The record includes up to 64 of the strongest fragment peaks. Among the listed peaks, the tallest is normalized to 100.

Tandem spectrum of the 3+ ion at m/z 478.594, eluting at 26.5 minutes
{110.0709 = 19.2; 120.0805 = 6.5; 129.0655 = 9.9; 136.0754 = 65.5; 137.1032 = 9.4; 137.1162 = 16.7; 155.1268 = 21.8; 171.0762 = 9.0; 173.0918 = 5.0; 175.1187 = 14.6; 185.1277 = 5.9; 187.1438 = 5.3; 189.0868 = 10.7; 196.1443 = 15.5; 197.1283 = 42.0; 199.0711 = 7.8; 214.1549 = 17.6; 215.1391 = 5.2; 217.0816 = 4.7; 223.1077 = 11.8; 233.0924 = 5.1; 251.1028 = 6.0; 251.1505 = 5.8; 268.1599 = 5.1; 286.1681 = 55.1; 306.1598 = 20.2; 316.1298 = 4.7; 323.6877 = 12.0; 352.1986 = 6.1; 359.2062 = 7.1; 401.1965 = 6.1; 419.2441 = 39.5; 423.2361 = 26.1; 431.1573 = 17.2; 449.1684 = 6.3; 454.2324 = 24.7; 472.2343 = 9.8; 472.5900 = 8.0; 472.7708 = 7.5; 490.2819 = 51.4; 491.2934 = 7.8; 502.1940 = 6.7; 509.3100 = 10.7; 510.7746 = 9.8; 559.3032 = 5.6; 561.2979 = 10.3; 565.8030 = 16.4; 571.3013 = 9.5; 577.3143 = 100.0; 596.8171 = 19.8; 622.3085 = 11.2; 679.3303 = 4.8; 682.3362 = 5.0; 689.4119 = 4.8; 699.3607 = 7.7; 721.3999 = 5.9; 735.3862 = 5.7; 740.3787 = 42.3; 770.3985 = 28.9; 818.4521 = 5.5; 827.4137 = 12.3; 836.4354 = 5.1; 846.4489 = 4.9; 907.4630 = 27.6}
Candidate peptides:
  QIATLHAQVADMK(+8.01) (0.99)
Mods: a heavy SILAC label on K13
Elemental formula: C55[13C]6H104N16[15N]2O19S
Calculated monoisotopic mass: 1432.7588 Da
Matched intensity: 39%
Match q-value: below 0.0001
Measured neutral mass: 1432.760 Da
Order not shown by the fragments: Q1-I2
Labelled peaks: 110.0709 is imm H, 137.1162 is y1-H2O, 155.1268 is y1, 214.1549 is a2, 268.1599 is y2-H2O, 286.1681 is y2, 323.6877 is b6-H2O 2+, 352.1986 is TLH internal, 359.2062 is b7-H2O 2+, 401.1965 is y3, 423.2361 is b8-H2O 2+, 454.2324 is y8 2+, 472.2343 is y4, 472.5900 is precursor-H2O 3+, 472.7708 is b9-H2O 2+, 509.3100 is b5-H2O, 510.7746 is y9 2+, 561.2979 is y10 2+, 565.8030 is b11-H2O 2+, 571.3013 is y5, 596.8171 is y11 2+, 682.3362 is y6-NH3, 699.3607 is y6, 770.3985 is y7, 846.4489 is b8-NH3, 907.4630 is y8

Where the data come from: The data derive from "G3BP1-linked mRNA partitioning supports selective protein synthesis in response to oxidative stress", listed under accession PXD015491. This one is from Homo sapiens. Sample details: strain: PC-3; material: cells; extract: streptavidin pull-down of APEX-biotinylated proteins; silac mix: light empty-vector APEX control and heavy APEX-G3BP1. Cleaved with trypsin. Instrument: Orbitrap Fusion Lumos; fragmentation: HCD.